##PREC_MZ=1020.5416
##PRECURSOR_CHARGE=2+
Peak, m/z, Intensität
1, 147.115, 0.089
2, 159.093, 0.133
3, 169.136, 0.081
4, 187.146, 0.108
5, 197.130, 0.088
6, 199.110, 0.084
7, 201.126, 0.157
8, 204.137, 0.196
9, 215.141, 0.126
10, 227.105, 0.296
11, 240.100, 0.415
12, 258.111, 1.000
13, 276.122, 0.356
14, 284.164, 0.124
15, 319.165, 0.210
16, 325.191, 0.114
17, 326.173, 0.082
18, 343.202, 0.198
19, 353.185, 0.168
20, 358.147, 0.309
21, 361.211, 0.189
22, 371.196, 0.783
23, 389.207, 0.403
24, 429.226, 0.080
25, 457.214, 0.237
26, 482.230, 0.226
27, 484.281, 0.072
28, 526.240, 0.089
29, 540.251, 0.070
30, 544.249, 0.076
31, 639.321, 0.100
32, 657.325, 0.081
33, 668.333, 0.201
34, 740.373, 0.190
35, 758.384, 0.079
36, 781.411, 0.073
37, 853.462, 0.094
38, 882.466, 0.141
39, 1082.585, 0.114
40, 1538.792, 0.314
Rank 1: SSTIIPEMVSLTISVYN[Deamidated]GK
ID confidence: near certain
Modifications: deamidation on N17
Molecular formula: C90H150N20O31S
Bond coverage: 11 of 18
Order not fixed by the main ion series: S1-T3, P6-V9, S10-L11, S14-V15
Fragment matches:
147.115	y1
187.146	internal-TI-CO
197.130	internal-TI-H2O
199.110	internal-PE-CO
201.126	internal-SL
204.137	y2
215.141	internal-TI
227.105	internal-PE
258.111	b3-H2O
276.122	b3
319.165	y3
358.147	internal-PEM
361.211	a4
371.196	b4-H2O
389.207	b4
457.214	internal-PEMV
482.230	y4
484.281	b5-H2O
544.249	internal-PEMVS
668.333	y6
781.411	y7
882.466	y8
1082.585	y10
1538.792	y14

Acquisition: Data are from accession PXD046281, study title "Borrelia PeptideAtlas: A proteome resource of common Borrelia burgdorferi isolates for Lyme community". Biological source: Borreliella burgdorferi. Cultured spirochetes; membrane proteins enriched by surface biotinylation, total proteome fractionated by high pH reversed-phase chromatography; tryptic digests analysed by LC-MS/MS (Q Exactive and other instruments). Sample details: strain: B31; time: stationary phase; method: Q Exactive.